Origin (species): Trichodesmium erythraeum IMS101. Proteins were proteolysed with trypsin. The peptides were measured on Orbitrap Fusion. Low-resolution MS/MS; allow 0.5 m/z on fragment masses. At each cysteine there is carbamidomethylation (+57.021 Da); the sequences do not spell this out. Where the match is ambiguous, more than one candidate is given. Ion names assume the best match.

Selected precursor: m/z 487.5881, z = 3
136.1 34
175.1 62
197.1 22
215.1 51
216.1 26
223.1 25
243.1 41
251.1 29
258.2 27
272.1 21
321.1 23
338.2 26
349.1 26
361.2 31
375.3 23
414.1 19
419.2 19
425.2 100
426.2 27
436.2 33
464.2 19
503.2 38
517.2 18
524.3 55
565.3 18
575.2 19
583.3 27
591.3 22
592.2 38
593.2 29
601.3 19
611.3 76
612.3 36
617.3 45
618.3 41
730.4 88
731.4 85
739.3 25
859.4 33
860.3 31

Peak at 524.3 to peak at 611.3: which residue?
A residue mass of 87.0, that of serine (S), matches the observed gap of 87.0.

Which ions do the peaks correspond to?
y(1) +R 175.1, y(2) +Y 338.2, y(3) +S 425.2, y(4) +V 524.3, y(5) +S 611.3, y(6) +Q 739.3, y(2)-NH3 321.1, y(10)-H2O²⁺ 601.3, b(5)-H2O 591.3, imm(Y) 136.1, y(3) iso1 426.2, y(5) iso1 612.3

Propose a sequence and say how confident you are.
QLHTELQSVSYR, 0.99

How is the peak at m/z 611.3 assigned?
That peak, m/z 611.3, is y(5): the last 5 residues (SVSYR), charge 1+.

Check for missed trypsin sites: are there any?
None.